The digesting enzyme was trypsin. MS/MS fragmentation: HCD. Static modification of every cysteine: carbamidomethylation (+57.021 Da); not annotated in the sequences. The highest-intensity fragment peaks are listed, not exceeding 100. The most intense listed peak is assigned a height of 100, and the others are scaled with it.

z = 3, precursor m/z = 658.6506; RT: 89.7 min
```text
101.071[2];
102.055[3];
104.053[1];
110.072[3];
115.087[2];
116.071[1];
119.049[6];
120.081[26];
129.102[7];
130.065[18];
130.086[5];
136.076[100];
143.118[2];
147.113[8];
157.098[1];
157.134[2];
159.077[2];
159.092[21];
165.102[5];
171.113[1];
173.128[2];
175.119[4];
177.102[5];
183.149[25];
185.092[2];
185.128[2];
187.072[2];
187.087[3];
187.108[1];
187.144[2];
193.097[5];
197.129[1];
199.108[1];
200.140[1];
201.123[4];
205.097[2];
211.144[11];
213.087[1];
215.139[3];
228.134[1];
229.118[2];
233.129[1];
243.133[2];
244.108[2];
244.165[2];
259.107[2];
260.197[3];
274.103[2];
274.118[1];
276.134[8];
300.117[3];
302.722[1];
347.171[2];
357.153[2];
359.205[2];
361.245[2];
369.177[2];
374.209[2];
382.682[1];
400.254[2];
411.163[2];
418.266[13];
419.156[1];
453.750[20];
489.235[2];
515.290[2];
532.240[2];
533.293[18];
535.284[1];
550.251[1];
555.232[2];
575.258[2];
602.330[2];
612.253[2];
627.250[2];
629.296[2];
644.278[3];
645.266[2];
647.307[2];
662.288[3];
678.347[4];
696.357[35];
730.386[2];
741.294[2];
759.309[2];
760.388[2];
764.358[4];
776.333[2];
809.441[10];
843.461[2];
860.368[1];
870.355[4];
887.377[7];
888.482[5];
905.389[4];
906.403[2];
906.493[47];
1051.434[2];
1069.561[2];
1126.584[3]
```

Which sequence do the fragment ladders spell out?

Precursor m/z 658.6506, charge 3+, neutral mass 1972.930 Da.

We read the y series from the C-terminus, starting from water plus a proton (19.018):
y1 147.113: +128.095 = K
y2 260.197: +113.084 = L/I
y3 361.245: +101.048 = T
y4 418.266: +57.021 = G
y5 533.293: +115.027 = tentatively D
y6 696.357: +163.064 = Y
y7 809.441: +113.084 = L/I
y8 906.493: +97.052 = P
y9 1069.561: +163.068 = Y
y10 1126.584: +57.023 = G
Last y ion to whole peptide (MH+): 847.35 = residues not identified by this step

From the N-terminus, the b series, with one proton (1.007) as its origin:
b2 276.134: +275.127 = perhaps F + Q, or K + M(+15.99) (order unknown)
b3 347.171: +71.037 = A
b(n) 575.258: +228.087 = perhaps M + P, or N + N (order unknown)
b(n) 662.288: +87.030 = S
b(n) 905.389: +243.101 = perhaps D + Q, or E + N, or G + W (order unknown)

Between the cleavages of b 662.288 and y 1126.584, by the precursor mass: 186.07 = W

Together the steps give [275.127]A[228.087]SWGYPLY[115.027]GTLK, with each open stretch written as its mass. I and L are not distinguished.

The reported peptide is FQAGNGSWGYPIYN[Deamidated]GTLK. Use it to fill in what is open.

275.127 = FQ (calculated 275.127)
228.087 = GNG (calculated 228.086)
115.027 = N[Deamidated] (calculated 115.027)
Total: 1972.932 Da calculated, 1972.930 Da from the precursor.

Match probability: 99%
Matched peaks: 147.11 y1 +K; 260.20 y2 +L; 361.25 y3 +T; 418.27 y4 +G; 533.29 y5 +N[Deamidated]; 696.36 y6 +Y; 809.44 y7 +I; 906.49 y8 +P; 453.75 y8^2+; 1069.56 y9 +Y; 535.28 y9^2+; 1126.58 y10 +G; 276.13 b2 +FQ; 347.17 b3 +A; 575.26 b6 +GNG; 662.29 b7 +S; 905.39 b9 +WG; 129.10 y1-H2O; 130.09 y1-NH3; 400.25 y4-H2O; 201.12 y4-NH3^2+; 678.35 y6-H2O; 888.48 y8-H2O; 259.11 b2-NH3; 644.28 b7-H2O; 645.27 b7-NH3; 887.38 b9-H2O; 1051.43 b10-NH3; 159.08 int(GT); 183.15 int(PI-CO); 187.14 int(TL-CO); 197.13 int(TL-H2O); 211.14 int(PI); 215.14 int(TL); 244.11 int(WG); 274.10 int(N[Deamidated]GT); 274.12 int(SW); 374.21 int(YPI); 489.24 int(PIYN[Deamidated]); 647.31 int(PIYN[Deamidated]GT); 101.07 immonium Q; 120.08 immonium F; 136.08 immonium Y; 159.09 immonium W